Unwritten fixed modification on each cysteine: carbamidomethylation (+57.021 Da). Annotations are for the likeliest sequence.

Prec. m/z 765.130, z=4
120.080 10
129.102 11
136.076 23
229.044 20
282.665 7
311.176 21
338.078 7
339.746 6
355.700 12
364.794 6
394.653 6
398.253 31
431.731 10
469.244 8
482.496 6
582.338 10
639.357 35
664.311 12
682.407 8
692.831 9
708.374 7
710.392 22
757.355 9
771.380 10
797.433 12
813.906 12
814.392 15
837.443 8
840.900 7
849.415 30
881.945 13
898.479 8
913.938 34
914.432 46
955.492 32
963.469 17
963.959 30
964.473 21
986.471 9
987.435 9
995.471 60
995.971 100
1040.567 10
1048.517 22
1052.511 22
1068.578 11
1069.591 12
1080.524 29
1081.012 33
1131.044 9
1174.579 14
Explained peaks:
- imm(Y), 136.076
- b6-H2O^2, 282.665
- b7-H2O^2, 311.176
- b8^2, 355.700
- b4, 398.253
- b11-H2O^2, 469.244
- b6, 582.338
- b7, 639.357
- y11^2, 692.831
- b8, 710.392
- y12^2, 757.355
- y6, 771.380
- b9, 797.433
- y13^2, 813.906
- y14-NH3^2, 840.900
- y14^2, 849.415
- y15-CH4SO^2, 881.945
- b10, 898.479
- y15^2, 913.938
- y15^2 isotope, 914.432
- b11, 955.492
- y16-CH4SO^2, 963.469
- y16-H2O^2, 986.471
- y16^2, 995.471
- y16^2 isotope, 995.971
- y18-CH4SO^2, 1048.517
- b12, 1068.578
- b12 isotope, 1069.591
- y18^2, 1080.524
- y19^2, 1131.044
- y20^2, 1174.579
Top hit: RAAVPSGASTGIYEALELRDNDKTRYM(ox)G (99%)
Monoisotopic mass: 3056.4985 Da; Share of listed intensity explained: 72%; Backbone bonds with an ion: 14 of 27; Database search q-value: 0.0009; Source protein: Alpha-enolase (ENO1, P06733); Protein positions: 32-59; Measured neutral mass: 3056.491 Da; Cleavage: one end was not made by the enzyme; Residues whose order the peaks leave open: R1-V4, P5-S6, L18-D22, K23-G28

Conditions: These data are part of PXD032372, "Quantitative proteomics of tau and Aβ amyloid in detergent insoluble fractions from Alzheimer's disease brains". Source organism: Homo sapiens. Experimental condition: material: frontal cortex; clinical group: Alzheimer's disease. Digestion of the proteins employed Lys-N. MS2 spectra: HCD, acquired on Orbitrap Eclipse.